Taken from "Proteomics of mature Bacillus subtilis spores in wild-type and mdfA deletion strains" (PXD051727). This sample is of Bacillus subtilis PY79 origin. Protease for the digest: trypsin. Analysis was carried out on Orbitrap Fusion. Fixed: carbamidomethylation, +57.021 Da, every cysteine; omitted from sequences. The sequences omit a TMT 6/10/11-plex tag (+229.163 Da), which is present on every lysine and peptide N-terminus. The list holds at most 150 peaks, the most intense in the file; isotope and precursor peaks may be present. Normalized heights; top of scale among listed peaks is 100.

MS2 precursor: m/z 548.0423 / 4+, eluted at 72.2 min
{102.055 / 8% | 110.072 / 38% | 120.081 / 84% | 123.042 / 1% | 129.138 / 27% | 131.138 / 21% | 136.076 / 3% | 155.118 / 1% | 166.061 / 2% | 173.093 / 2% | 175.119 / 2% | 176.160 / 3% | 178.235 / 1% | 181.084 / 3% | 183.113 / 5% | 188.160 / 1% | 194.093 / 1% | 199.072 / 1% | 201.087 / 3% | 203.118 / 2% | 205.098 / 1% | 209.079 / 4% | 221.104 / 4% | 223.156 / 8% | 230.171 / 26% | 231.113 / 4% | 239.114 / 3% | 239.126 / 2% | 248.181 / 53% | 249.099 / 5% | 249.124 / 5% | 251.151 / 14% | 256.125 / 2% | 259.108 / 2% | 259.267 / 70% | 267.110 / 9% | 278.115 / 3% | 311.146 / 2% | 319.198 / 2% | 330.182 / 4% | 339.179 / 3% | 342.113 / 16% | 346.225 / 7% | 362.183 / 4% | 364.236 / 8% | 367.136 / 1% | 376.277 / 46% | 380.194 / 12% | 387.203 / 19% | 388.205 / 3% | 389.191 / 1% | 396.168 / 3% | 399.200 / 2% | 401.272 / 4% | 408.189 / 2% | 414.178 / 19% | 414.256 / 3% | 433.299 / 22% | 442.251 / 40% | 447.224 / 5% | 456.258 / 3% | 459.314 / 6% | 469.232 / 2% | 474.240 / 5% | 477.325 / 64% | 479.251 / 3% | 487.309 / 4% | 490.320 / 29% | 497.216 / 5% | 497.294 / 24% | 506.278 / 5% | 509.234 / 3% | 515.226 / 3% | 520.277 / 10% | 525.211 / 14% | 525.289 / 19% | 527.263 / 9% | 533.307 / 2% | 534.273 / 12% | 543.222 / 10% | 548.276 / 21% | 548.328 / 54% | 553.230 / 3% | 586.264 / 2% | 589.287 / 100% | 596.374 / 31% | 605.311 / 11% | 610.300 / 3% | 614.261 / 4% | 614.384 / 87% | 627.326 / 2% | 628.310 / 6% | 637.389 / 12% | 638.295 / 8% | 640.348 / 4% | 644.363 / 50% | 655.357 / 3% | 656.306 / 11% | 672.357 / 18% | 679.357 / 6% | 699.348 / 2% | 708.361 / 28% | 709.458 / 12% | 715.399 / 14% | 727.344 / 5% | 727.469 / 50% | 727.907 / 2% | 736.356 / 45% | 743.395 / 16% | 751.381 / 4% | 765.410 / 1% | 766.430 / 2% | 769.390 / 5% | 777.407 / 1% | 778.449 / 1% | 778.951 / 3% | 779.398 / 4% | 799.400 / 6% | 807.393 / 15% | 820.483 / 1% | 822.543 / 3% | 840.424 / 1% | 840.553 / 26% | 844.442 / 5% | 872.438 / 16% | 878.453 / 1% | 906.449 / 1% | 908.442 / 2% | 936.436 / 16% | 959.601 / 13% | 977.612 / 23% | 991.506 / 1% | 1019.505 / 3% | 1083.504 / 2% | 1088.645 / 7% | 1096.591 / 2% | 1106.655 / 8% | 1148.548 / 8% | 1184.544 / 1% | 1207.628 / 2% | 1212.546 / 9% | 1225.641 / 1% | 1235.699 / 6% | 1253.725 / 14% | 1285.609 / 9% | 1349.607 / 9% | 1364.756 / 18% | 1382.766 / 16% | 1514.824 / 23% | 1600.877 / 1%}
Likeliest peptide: Q[Ammonia-loss]TM[Oxidation]FAEFEHLIHTK - 75%
Peaks accounted for: 376.277 y1 | 477.325 y2 | 614.384 y3 | 727.469 y4 | 364.236 y4++ | 840.553 y5 | 977.612 y6 | 1106.655 y7 | 1253.725 y8 | 1382.766 y9 | 1600.877 y11 | 442.251 b2 | 589.287 b3 | 736.356 b4 | 807.393 b5 | 936.436 b6 | 1083.504 b7 | 1212.546 b8 | 1349.607 b9 | 459.314 y2-H2O | 596.374 y3-H2O | 709.458 y4-H2O | 822.543 y5-H2O | 959.601 y6-H2O | 1088.645 y7-H2O | 1364.756 y9-H2O | 525.289 b3-CH4SO | 672.357 b4-CH4SO | 743.395 b5-CH4SO | 872.438 b6-CH4SO | 1019.505 b7-CH4SO | 1148.548 b8-CH4SO | 1285.609 b9-CH4SO | 414.256 a2 | 708.361 a4 | 779.398 a5 | 908.442 a6 | 173.093 int AE-CO | 201.087 int AE | 221.104 int HT-H2O | 223.156 int HL-CO | 239.114 int HT | 249.099 int EH-H2O | 251.151 int HL | 267.110 int EH | 362.183 int EHL-H2O | 380.194 int EHL | 396.168 int FEH-H2O | 414.178 int FEH | 527.263 int FEHL | 543.222 int EFEH | 102.055 immonium E | 110.072 immonium H | 120.081 immonium F | 230.171 tag ion | 129.138 reporter | 131.138 reporter